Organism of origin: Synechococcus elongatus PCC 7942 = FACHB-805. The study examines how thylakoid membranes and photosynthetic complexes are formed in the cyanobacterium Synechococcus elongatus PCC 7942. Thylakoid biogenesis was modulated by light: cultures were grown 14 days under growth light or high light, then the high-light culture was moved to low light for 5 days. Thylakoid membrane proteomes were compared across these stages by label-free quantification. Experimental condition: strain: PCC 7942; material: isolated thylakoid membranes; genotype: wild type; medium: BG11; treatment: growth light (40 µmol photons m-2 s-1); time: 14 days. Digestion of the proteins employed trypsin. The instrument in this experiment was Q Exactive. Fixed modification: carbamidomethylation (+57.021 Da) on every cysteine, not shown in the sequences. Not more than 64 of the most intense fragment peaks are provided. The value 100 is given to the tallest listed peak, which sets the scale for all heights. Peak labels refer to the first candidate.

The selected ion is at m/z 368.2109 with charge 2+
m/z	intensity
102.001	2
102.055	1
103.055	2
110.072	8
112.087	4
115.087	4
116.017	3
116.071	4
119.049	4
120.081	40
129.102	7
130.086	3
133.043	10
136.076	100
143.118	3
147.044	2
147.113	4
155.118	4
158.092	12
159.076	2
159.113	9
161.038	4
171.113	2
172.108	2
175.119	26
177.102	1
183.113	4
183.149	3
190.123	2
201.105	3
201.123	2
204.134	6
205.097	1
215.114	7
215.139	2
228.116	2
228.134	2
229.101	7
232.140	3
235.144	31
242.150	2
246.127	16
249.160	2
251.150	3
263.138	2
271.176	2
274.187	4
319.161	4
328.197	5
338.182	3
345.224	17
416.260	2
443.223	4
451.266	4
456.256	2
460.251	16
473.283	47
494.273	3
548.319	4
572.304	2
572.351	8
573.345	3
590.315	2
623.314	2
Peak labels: 175.119 = y1; 232.140 = y2; 345.224 = y3; 416.260 = y4; 473.283 = y5; 572.351 = y6; 263.138 = b2; 158.092 = y1-17; 215.114 = y2-17; 328.197 = y3-17; 456.256 = y5-17; 235.144 = a2; 143.118 = LG-28 internal; 171.113 = LG internal; 228.134 = VGA internal; 242.150 = GAL internal; 112.087 = Imm-R-17; 136.076 = Imm-Y
Top candidate: YVGALGR
Est. probability: 99%
Explained intensity: 56%; Backbone bonds with an ion: 6 of 6; Protein match: ABC-transporter membrane fusion protein (Synpcc7942_1224, Q31NW5); Species: Synechococcus elongatus; Observed mass: 734.407 Da; Order not fixed by the main ion series: none